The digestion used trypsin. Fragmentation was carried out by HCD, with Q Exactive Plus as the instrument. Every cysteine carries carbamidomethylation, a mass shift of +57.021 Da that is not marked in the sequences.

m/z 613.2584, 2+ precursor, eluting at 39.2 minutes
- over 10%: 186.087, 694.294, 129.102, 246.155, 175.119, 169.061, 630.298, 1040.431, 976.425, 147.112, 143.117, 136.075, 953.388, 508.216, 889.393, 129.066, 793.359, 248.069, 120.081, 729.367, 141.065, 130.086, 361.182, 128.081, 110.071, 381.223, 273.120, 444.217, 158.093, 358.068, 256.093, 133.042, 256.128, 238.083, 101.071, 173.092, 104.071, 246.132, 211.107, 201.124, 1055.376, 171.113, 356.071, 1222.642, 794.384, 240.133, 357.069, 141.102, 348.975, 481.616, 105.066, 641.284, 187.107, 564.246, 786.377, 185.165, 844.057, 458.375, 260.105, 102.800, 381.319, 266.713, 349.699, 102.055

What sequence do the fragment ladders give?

Neutral precursor mass: 1224.502 Da, from m/z 613.2584 at charge 2+.

y series (read from the C-terminus; start 19.018, water plus a proton):
y1 175.119: +156.101 = R
y2 246.155: +71.036 = A
y3 361.182: +115.027 = D
y4 508.216: +147.034 = M(+15.99)
y5 694.294: +186.078 = W
y6 793.359: +99.065 = V
y7 953.388: +160.029 = C(+57.02)
y8 1040.431: +87.043 = S
Difference between MH+ and the last y ion: 185.08 = perhaps A + N, or G + Q (order unknown)

Here is the b series, read from the N-terminus and starting from a proton (1.007):
b2 186.087: +185.080 = perhaps A + N, or G + Q (order unknown)
b3 273.120: +87.033 = S

These singly charged ions give only part of the sequence: (185.080 Da)SCVWM(ox)DAR.

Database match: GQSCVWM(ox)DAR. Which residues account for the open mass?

The gap of 185.080 is GQ, calculated 185.080.
The whole peptide comes to 1224.502 Da, against 1224.502 measured.

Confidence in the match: high, 99%
Ions assigned: 175.119 is y(1) +R, 246.155 is y(2) +A, 361.182 is y(3) +D, 508.216 is y(4) +M(ox), 694.294 is y(5) +W, 793.359 is y(6) +V, 953.388 is y(7) +C, 1040.431 is y(8) +S, 186.087 is b(2) +GQ, 273.120 is b(3) +S, 444.217 is y(4)-CH4SO, 630.298 is y(5)-CH4SO, 729.367 is y(6)-CH4SO, 889.393 is y(7)-CH4SO, 976.425 is y(8)-CH4SO, 169.061 is b(2)-NH3, 256.093 is b(3)-NH3, 158.093 is a(2), 101.071 is Imm-Q, 133.042 is Imm-C(cam)